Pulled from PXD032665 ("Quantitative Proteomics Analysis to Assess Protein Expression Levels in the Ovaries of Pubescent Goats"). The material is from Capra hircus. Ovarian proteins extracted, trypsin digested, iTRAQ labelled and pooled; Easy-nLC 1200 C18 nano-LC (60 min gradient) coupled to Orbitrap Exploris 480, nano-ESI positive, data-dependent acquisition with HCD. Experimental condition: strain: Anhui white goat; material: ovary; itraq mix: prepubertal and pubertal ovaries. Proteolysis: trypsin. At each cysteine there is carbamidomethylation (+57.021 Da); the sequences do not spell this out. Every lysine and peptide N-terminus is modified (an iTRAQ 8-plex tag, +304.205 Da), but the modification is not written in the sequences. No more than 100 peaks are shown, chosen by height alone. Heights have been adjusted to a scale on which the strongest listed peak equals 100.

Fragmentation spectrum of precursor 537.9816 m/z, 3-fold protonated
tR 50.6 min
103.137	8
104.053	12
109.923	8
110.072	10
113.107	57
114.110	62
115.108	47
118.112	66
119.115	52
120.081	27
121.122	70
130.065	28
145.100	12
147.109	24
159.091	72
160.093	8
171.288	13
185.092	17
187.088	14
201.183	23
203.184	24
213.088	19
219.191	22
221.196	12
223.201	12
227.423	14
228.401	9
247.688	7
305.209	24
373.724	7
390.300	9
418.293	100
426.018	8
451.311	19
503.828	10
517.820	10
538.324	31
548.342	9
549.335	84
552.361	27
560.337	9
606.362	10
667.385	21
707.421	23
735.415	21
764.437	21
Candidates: {"LMWIPDTK": "99%"}
Calculated monoisotopic mass: 1610.9316 Da
Share of listed intensity explained: 67%
Residues whose order the peaks leave open: none
Matched peaks:
104.05  immonium M
113.11  reporter ion
114.11  reporter ion
115.11  reporter ion
118.11  reporter ion
119.12  reporter ion
121.12  reporter ion
159.09  immonium W
160.09  immonium W isotope
305.21  whole tag
373.72  y4-H2O++
390.30  a1
418.29  b1
451.31  y1
549.34  b2
552.36  y2
667.39  y3
707.42  a3
735.42  b3
764.44  y4